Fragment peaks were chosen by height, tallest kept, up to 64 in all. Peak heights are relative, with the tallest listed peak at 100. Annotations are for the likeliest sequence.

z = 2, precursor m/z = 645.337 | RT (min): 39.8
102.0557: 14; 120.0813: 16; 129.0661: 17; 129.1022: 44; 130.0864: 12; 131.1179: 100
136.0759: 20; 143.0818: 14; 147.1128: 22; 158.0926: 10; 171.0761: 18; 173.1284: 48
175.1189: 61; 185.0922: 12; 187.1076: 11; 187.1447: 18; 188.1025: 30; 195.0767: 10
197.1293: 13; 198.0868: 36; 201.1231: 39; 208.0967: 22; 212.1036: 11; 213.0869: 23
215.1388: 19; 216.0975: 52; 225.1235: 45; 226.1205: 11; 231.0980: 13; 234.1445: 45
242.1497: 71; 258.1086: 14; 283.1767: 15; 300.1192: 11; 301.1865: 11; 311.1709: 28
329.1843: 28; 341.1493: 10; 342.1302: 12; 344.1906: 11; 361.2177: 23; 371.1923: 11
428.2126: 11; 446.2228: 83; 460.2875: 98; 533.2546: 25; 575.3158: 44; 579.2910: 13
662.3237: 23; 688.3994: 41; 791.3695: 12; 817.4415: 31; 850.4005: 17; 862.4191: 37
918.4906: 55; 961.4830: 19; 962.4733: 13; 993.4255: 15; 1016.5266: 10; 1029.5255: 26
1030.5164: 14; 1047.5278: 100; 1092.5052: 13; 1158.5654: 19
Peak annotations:
147.1128: y1 +K
234.1445: y2 +S
446.2228: y4 +PD
533.2546: y5 +S
862.4191: y8 +TDL
961.4830: y9 +V
216.0975: b2 +NT
329.1843: b3 +L
129.1022: y1-H2O
130.0864: y1-NH3
428.2126: y4-H2O
198.0868: b2-H2O
311.1709: b3-H2O
188.1025: a2
301.1865: a3
300.1192: internal SPD
Proposed peptide: NTLVTDLSPDSK
Posterior probability: 90%
Other candidates: -
PTMs: none
Formula: C54H92N14O22
Calculated monoisotopic mass: 1288.6511 Da
Bond coverage: 7 of 11
Precursor neutral mass: 1288.659 Da
Stretches of unproven order: N1-T2, T5-L7, P9-D10
Likely co-fragmented peptide: LQETEIDVSVR [z=2] - y1 175.1189, b2 242.1497, y3 361.2177, b3 371.1923, y4 460.2875, y5 575.3158, y6 688.3994, y7 817.4415, y8 918.4906, y9 1047.5278

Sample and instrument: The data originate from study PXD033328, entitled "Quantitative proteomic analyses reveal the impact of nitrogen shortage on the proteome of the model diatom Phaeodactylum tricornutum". Taxonomy: Phaeodactylum tricornutum. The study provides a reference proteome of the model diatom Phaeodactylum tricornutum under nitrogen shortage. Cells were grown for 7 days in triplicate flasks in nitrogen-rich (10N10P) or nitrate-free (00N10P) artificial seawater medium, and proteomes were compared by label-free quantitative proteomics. Sample details: strain: Pt1 CCMP2561; material: cells; time: 7 days. Proteins were proteolysed with trypsin. Spectra from Q Exactive HF, fragmentation method HCD.